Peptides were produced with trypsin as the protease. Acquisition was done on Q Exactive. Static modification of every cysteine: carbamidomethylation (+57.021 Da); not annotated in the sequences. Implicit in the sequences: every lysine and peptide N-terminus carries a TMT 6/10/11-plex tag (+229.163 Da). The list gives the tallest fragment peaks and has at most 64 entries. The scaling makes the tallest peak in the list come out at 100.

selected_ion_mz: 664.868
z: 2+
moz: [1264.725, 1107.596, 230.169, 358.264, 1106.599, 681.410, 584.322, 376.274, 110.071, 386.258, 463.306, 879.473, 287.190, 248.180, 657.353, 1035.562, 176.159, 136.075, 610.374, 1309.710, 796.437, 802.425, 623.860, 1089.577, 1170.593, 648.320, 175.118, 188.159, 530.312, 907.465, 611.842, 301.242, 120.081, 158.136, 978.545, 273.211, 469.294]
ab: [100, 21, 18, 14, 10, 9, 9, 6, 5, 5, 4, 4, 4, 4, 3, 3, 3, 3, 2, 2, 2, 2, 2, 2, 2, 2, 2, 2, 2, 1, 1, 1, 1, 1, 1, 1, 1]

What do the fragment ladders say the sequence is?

From precursor m/z 664.868 and charge 2+, the neutral mass comes to 1327.721 Da.

y ions in order from the C-terminus, measured from water plus a proton (19.018):
y1 376.274: +357.256 = K(+229.16)
y2 463.306: +87.032 = S
y3 610.374: +147.068 = F
y4 681.410: +71.036 = A
y5 796.437: +115.027 = D
What remains between the final y ion and the whole peptide (MH+)? 532.29 = possibly M(+15.99) + R, after taking off the terminal +229.16 (order not shown)

Starting from a proton (1.007), the b series reads from the N-terminus:
b1 287.190: +286.183 = G with the terminal +229.16
b2 386.258: +99.068 = V
b4 648.320: +262.062 = possibly D + M(+15.99), or M + M (order not shown)

Between the cleavages of b 386.258 and y 796.437, by the precursor mass: 147.04 = M(+15.99)

The peptide GVM(+15.99)DAFSK is the match, with a theoretical mass of 1327.721 Da.

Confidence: 0.99
Matched peaks: y1 376.27, y2 463.31, y3 610.37, y4 681.41, y5 796.44, b1 287.19, b2 386.26, b4 648.32, y6-64 879.47, y7-64 978.55, b3-64 469.29, b4-64 584.32, b6-64 802.43, a2 358.26, immonium F 120.08, intact tag 230.17